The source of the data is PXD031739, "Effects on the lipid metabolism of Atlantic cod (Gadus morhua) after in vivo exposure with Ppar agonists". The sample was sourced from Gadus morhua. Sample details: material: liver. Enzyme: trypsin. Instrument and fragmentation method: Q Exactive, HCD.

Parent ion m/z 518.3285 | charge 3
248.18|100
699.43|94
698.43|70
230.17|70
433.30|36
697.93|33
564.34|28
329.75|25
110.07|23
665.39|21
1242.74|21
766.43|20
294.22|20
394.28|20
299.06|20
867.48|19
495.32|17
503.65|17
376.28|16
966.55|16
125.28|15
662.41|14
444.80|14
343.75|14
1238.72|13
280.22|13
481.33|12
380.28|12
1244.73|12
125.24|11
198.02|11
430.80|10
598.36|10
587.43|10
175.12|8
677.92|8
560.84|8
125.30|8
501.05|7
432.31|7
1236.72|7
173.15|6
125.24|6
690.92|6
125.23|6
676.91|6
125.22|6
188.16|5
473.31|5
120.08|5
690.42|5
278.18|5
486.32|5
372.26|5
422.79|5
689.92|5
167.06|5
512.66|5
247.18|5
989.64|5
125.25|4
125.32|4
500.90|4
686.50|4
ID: (tmt)-K(tmt)VTTTMGK(tmt) [confident, 99%]
Modified residues: a TMT 6/10/11-plex tag on the N-terminus, a TMT 6/10/11-plex tag on K1 and a TMT 6/10/11-plex tag on K8; Monoisotopic mass: 1551.9627 Da; Precursor error: +0.6 ppm; Matched intensity: 33%; Bond coverage: 7 of 7; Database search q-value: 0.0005; Source protein: 60S ribosomal protein L27 (rpl27, A0A8C5F6E6); Species: Gadus morhua; Order not shown by the fragments: none
Explained peaks: y1 376.28; y2 433.30; y3 564.34; y4 665.39; y5 766.43; y6 867.48; y7 966.55; b1 587.43; b1++ 294.22; b2 686.50; b2++ 343.75; b3++ 394.28; b4++ 444.80; b5 989.64; b5++ 495.32; b6++ 560.84; b5-H2O++ 486.32; whole tag 230.17